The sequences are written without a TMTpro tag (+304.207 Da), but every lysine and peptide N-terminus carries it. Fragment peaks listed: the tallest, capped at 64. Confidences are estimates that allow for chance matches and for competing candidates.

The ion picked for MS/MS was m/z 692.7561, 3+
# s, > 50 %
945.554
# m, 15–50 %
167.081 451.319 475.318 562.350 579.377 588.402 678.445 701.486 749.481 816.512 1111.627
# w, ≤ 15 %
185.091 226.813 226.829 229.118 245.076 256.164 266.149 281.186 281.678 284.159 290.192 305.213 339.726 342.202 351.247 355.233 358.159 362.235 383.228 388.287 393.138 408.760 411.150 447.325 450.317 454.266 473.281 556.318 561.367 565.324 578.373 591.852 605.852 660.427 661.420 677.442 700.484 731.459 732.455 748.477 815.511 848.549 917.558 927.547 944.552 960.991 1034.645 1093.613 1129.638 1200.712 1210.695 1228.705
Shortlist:
1. GIILDEPSVVAVQK | 99%
Formula: C82[13C]14H164N18[15N]4O27
Error: -1.1 ppm
Bonds covered: 13 of 13
Protein's organism: Bdellovibrio bacteriovorus
Measured neutral mass: 2075.246 Da
Residues the ladder does not order: none
Fragment ions: 945.554 b6, 579.377 y2, 451.319 y1, 588.402 b3, 816.512 b5, 701.486 b4, 749.481 y4, 678.445 y3, 1111.627 b8-H2O, 475.318 b2, 562.350 y2-NH3, 167.081 internal PS-H2O, 848.549 y5, 266.149 internal PSV-H2O, 1129.638 b8, 245.076 internal DE, 561.367 y2-H2O, 185.091 internal PS, 229.118 internal LD, 284.159 internal PSV, 358.159 internal LDE, 917.558 a6, 305.213 tag ion, 1228.705 b9, 281.678 y2-NH3^2+, 290.192 y2^2+, 383.228 internal PSVV, 362.235 b1, 1210.695 b9-H2O, 454.266 internal PSVVA, 342.202 internal ILD, 732.455 y4-NH3, 447.325 a2, 339.726 y3^2+, 927.547 b6-H2O, 661.420 y3-NH3, 1034.645 y7, 1200.712 a9

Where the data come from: Sampled organism(s): Bdellovibrio bacteriovorus HD100. Experimental condition: strain: HD100 and K-12 MG1655; material: cell pellet; genotype: wild type; medium: Ca/HEPES buffer. Cleavage enzyme: trypsin. Data were collected on Orbitrap Fusion Lumos.